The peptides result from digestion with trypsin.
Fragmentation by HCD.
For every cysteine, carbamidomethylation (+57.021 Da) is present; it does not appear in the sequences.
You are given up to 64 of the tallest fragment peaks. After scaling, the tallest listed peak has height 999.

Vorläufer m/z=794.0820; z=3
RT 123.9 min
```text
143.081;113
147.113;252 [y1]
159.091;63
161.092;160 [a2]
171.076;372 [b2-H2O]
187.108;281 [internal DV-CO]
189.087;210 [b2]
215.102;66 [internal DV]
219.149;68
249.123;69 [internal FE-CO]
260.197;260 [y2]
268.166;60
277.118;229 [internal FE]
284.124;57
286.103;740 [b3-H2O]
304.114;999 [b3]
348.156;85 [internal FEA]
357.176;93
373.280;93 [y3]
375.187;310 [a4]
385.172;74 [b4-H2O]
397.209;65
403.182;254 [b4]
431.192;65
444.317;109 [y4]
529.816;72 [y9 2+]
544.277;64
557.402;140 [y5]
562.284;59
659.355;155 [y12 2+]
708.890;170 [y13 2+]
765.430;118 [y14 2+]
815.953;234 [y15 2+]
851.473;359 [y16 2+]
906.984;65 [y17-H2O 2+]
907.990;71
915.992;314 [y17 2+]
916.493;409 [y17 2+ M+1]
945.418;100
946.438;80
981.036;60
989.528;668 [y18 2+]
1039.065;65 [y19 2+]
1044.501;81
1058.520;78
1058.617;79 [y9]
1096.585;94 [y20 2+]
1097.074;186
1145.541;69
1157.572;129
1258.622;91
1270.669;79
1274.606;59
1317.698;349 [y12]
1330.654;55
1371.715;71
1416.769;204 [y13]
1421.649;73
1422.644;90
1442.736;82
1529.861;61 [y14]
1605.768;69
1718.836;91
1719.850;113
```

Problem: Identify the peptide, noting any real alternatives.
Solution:
1. STDVFEATLVGSDERTDIALIK (prob. 99%)